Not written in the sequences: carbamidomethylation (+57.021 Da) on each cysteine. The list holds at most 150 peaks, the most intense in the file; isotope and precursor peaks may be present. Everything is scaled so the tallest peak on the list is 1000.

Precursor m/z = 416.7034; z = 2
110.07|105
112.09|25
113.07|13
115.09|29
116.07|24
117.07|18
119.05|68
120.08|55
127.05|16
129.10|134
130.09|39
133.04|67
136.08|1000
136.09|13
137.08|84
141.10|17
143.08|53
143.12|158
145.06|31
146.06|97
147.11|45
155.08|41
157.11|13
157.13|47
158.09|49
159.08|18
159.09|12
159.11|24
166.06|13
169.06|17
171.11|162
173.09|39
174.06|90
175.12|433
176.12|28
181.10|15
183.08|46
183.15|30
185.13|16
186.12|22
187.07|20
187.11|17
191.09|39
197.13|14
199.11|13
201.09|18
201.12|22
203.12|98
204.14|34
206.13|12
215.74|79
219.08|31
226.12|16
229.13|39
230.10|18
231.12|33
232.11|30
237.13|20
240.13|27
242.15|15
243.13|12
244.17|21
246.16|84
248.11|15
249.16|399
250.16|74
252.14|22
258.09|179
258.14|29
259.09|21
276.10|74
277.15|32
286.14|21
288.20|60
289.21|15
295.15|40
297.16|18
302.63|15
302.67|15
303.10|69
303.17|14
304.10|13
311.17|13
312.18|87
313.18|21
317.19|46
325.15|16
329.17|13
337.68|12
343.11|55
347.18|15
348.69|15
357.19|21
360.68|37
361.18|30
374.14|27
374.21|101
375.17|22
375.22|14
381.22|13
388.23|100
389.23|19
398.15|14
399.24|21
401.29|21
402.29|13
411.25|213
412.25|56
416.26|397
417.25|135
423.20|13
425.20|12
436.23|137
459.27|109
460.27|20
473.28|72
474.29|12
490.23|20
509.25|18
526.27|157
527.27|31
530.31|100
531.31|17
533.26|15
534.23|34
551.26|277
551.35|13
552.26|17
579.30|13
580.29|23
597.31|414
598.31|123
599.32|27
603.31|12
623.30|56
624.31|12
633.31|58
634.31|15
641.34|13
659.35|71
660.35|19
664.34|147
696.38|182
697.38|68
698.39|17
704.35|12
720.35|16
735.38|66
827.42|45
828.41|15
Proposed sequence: [+42.0106]-MEAAAAAR - 99%
Mods: acetylation on the N-terminus
Elemental formula: C33H57N11O12S
Monoisotopic mass: 831.3909 Da
Precursor error: +1.6 ppm
Bonds covered: 7 of 7
Protein match: NAD-dependent epimerase/dehydratase domain-containing protein (LOC100822207, I1GX77)
Precursor neutral mass: 831.392 Da
Order not shown by the fragments: none
Fragment matches: immonium R-17 (112.09); a1 (146.06); y1-18 (157.11); y1-17 (158.09); b1 (174.06); y1 (175.12); y1+i (176.12); y2-17 (229.13); y2 (246.16); b2 (303.10); b2+i (304.10); y3 (317.19); b3 (374.14); y4 (388.23); y4+i (389.23); y5 (459.27); y5+i (460.27); y6 (530.31); y6+i (531.31); y7-18 (641.34); y7 (659.35); y7+i (660.35)

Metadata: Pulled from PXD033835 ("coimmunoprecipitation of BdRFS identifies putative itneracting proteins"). Sample source (organism): Brachypodium distachyon. Co-IP eluates run briefly on 12.5% SDS-PAGE, excised as single band, reduced, alkylated, in-gel trypsin digested; nanoLC on C18 PepMap 25 cm, 30 min gradient; Q Exactive HF-X top-15 DDA with HCD. Sample conditions: material: leaf; health: healthy; extract: co-immunoprecipitation eluate, in-gel trypsin digest. The peptides result from digestion with trypsin. The fragments were produced by HCD.